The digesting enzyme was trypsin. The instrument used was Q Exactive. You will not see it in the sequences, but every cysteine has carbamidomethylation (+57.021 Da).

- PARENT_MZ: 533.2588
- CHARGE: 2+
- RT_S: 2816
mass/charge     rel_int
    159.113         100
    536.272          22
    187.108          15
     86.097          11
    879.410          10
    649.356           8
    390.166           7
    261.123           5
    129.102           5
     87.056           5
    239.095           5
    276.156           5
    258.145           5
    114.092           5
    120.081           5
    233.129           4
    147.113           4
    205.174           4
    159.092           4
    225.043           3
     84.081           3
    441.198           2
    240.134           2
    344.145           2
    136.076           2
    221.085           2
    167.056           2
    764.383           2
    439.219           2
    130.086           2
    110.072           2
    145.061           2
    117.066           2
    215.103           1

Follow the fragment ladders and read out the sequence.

The 2+ precursor ion, m/z 533.2588, has neutral mass 1064.503 Da.

y ions: C-terminus first, starting mass water plus a proton (19.018):
y1 147.113: +128.095 = K
y2 276.156: +129.043 = E
y3 439.219: +163.063 = Y
y4 536.272: +97.053 = P
y5 649.356: +113.084 = L/I
y6 764.383: +115.027 = D
y7 879.410: +115.027 = D
Interval from the last y ion to the full peptide (MH+): 186.10 = possibly S + V (order not shown)

The steps fix {186.10}DDLPYEK, where a mass stands for residues that they leave open. I and L are not distinguished.

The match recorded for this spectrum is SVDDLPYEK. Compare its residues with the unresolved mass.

- SV: calculated 186.100, observed 186.10
The whole peptide comes to 1064.503 Da, against 1064.503 measured.

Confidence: confident
Assigned peaks: immonium K-NH3 at 84.08, immonium L/I at 86.10, y1-H2O+ at 129.10, y1-NH3+ at 130.09, immonium Y at 136.08, y1+ at 147.11, a2+ at 159.11, b2+ at 187.11, int(VD) at 215.10, int(PY-CO) at 233.13, y2-H2O+ at 258.15, int(PY) at 261.12, y2+ at 276.16, int(DDL) at 344.15, int(PYE) at 390.17, y3+ at 439.22, int(DDLP) at 441.20, y4+ at 536.27, y5+ at 649.36, y6+ at 764.38, y7+ at 879.41